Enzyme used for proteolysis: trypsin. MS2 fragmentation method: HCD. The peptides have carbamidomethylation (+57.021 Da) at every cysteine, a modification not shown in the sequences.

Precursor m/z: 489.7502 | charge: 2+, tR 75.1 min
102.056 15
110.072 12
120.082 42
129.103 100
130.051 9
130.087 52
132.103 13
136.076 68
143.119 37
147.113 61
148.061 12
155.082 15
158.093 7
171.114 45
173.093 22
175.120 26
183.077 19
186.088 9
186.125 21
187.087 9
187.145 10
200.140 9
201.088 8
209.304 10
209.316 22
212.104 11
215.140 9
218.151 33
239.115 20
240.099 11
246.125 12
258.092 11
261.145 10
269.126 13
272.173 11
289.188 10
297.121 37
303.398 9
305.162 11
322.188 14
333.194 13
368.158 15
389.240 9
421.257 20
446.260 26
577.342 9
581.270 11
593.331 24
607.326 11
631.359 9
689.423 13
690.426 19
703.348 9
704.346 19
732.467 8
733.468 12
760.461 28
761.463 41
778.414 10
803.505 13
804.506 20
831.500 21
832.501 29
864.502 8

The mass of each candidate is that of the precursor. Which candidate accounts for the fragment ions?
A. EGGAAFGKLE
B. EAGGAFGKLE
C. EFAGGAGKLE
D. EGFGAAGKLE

Candidate B.

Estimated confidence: 99%
Annotation: 102.056 a1, 120.082 imm(F), 130.051 y1-H2O, 148.061 y1, 173.093 a2, 183.077 b2-H2O, 186.088 int. AGG, 201.088 b2, 240.099 b3-H2O, 261.145 y2, 297.121 b4-H2O, 333.194 int. FGK, 368.158 b5-H2O, 389.240 y3, 446.260 y4, 593.331 y5, 778.414 y8